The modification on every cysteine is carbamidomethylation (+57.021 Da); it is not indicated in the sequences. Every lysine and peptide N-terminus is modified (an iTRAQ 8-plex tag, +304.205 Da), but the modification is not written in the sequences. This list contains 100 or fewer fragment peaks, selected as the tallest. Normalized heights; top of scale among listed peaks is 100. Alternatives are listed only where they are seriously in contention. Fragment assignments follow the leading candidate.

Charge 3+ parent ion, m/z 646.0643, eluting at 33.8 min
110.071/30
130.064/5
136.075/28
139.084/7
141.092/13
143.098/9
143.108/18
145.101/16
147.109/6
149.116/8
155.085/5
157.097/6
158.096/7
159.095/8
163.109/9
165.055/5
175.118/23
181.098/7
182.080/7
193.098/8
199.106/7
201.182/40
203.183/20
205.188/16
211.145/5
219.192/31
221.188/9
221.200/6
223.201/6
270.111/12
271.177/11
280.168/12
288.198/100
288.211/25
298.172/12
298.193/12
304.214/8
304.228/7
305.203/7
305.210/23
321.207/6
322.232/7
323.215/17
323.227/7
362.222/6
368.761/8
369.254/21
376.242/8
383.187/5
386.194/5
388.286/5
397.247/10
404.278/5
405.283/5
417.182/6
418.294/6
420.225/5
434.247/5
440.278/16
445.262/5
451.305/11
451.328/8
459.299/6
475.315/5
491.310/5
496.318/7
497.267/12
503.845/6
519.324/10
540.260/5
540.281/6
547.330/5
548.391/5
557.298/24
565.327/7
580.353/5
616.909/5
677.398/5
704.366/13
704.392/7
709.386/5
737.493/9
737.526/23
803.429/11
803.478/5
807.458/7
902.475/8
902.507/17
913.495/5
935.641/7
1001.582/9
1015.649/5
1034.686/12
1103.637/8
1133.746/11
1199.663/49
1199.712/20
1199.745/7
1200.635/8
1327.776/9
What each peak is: y1 = 175.118 | y2 = 288.198 | y5 = 557.298 | y6 = 704.366 | y7 = 803.429 | y8 = 902.507 | y9 = 1001.582 | y11 = 1199.663 | b1 = 737.526 | b1++ = 369.254 | b4 = 1034.686 | b5 = 1133.746 | b6++ = 616.909 | y2-NH3 = 271.177 | y3-NH3 = 386.194 | y5-NH3 = 540.281 | b3-H2O++ = 459.299 | int PTV = 298.172 | int PGDL = 383.187 | tag ion = 305.210
Suggested sequence: KPTVVVFPGDLR
ID confidence: 99%
Close rivals: -
Mods: only the fixed ones; Error: -2.9 ppm; Matched intensity: 33%; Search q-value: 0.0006; Protein: Matrix metalloproteinase-9 (MMP9, A0ABI7XZ80)

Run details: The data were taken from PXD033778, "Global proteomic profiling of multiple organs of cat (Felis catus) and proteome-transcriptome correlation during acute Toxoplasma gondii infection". The sample material stems from Felis catus. Sample conditions: time: 7 days post-infection. Peptides were generated by digestion with trypsin. MS/MS acquired on TripleTOF 5600.